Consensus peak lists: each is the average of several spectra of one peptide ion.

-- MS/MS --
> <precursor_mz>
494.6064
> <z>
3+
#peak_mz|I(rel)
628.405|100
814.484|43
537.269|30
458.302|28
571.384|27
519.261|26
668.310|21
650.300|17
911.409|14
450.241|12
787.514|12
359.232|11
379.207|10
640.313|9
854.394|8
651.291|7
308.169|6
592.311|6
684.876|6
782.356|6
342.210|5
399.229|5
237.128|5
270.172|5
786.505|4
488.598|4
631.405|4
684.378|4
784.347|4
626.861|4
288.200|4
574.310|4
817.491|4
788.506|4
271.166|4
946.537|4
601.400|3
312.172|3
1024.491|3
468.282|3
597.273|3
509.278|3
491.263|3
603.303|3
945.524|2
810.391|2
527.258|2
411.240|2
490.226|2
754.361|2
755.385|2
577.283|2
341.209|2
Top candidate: HVAAASMWGLVALR
Probability: 99%
Other contenders: none
Modified residues: none
Fragment annotation: {"288.200": "y_2", "359.232": "y_3", "458.302": "y_4", "571.384": "y_5", "628.405": "y_6", "814.484": "y_7", "945.524": "y_8", "237.128": "b_2", "308.169": "b_3", "379.207": "b_4", "450.241": "b_5", "537.269": "b_6", "668.310": "b_7", "854.394": "b_8", "911.409": "b_9", "1024.491": "b_10", "342.210": "y_3-NH3", "399.229": "y_7-NH3++", "519.261": "b_6-H2O", "650.300": "b_7-H2O", "509.278": "a_6", "640.313": "a_7", "488.598": "prec-H2O+++", "341.209": "int. GLVA"}

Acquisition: Species of origin: Zea mays. Fragmentation method: CID.